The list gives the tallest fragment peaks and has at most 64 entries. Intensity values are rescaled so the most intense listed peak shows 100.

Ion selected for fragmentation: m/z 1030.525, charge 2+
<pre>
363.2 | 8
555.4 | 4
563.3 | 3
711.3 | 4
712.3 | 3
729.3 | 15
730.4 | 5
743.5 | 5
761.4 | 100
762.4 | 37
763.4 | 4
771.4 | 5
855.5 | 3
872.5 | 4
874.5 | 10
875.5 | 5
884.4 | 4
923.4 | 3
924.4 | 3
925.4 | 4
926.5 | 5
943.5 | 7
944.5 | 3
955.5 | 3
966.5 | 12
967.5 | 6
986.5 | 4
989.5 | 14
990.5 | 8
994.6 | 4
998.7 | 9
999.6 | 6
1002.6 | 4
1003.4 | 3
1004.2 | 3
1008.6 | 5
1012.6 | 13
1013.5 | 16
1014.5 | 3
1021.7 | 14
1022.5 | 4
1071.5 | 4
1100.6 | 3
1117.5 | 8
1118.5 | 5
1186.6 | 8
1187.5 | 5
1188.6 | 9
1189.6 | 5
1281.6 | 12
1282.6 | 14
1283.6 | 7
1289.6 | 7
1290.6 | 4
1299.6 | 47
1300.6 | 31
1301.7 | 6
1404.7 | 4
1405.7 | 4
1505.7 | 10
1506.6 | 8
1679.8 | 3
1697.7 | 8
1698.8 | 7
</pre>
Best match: VLENVTDTAQDIPTTVDTK (99%)
Mods: none | Calculated mass: 2059.0321 Da | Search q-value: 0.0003 | Measured neutral mass: 2059.035 Da | Cleavage: one end was not made by the enzyme | Order not fixed by the main ion series: V1-L2, E3-V5, P13-T14, T15-V16, D17-K19
Annotated peaks: 363.2 -> y3 | 563.3 -> y5 | 761.4 -> y7 | 874.5 -> y8 | 989.5 -> y9 | 1117.5 -> y10 | 1188.6 -> y11 | 1289.6 -> y12 | 1404.7 -> y13 | 1505.7 -> y14 | 924.4 -> y17^2 | 555.4 -> b5 | 771.4 -> b7 | 872.5 -> b8 | 943.5 -> b9 | 1071.5 -> b10 | 1186.6 -> b11 | 1299.6 -> b12 | 1697.7 -> b16 | 1100.6 -> y10-17 | 855.5 -> b8-17 | 925.4 -> b9-18 | 926.5 -> b9-17 | 1281.6 -> b12-18 | 1282.6 -> b12-17 | 1679.8 -> b16-18 | 1021.7 -> prec-18^2 | 762.4 -> y7 isotope | 875.5 -> y8 isotope | 944.5 -> b9 isotope | 990.5 -> y9 isotope | 1118.5 -> y10 isotope | 1187.5 -> b11 isotope | 1189.6 -> y11 isotope | 1283.6 -> b12-17 isotope | 1290.6 -> y12 isotope | 1300.6 -> b12 isotope | 1405.7 -> y13 isotope | 1506.6 -> y14 isotope | 1698.8 -> b16 isotope

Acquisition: Sample conditions: run type: standard; material: synthetic tryptic peptide pool. How were the spectra acquired? On Orbitrap Fusion ETD, using CID. Expect fragment mass errors of up to 0.5 m/z. Sample: chemically synthesised peptides.